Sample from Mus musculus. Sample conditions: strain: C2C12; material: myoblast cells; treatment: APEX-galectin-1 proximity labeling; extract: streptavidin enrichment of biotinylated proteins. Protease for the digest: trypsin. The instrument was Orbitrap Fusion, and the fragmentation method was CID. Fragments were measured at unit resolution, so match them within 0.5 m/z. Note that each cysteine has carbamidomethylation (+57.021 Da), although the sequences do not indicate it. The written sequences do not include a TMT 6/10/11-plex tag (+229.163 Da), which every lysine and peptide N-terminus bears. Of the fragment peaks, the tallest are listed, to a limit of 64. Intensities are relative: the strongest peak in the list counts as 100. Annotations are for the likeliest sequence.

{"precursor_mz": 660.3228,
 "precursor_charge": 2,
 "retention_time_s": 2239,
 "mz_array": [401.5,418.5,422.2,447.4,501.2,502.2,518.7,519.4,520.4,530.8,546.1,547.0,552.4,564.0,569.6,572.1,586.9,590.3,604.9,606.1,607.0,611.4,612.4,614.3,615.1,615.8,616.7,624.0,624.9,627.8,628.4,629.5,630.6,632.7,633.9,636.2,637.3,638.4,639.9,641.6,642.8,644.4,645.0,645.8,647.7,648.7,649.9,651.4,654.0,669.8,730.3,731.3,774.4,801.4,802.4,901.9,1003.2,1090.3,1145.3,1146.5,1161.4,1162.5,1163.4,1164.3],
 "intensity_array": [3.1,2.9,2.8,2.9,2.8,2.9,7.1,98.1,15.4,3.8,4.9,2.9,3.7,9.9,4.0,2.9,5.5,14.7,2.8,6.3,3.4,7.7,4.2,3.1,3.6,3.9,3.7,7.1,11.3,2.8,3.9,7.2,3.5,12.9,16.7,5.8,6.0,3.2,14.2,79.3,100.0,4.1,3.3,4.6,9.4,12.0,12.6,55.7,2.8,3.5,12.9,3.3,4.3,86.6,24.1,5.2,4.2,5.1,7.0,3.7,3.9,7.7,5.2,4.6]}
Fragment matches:
* 730.3 = y7
* 801.4 = y8 +A
* 519.4 = b3 +SSD
* 590.3 = b4 +A
* 774.4 = b6 +PS
* 501.2 = b3-H2O
* 651.4 = precursor-H2O²⁺
* 520.4 = b3 M+1
* 731.3 = y7 M+1
* 802.4 = y8 M+1
Proposed peptides:
#1 SSDAPSQGGER: strong
Mods: only the fixed ones; Elemental formula: C49[13C]4H87N16[15N]O22; Precursor mass error: -0.4 ppm; Explained intensity: 40%; Cleavages seen: 3 of 10; From protein: Lysyl oxidase homolog 1 (Loxl1, P97873); Organism: Mus musculus; Neutral mass: 1318.631 Da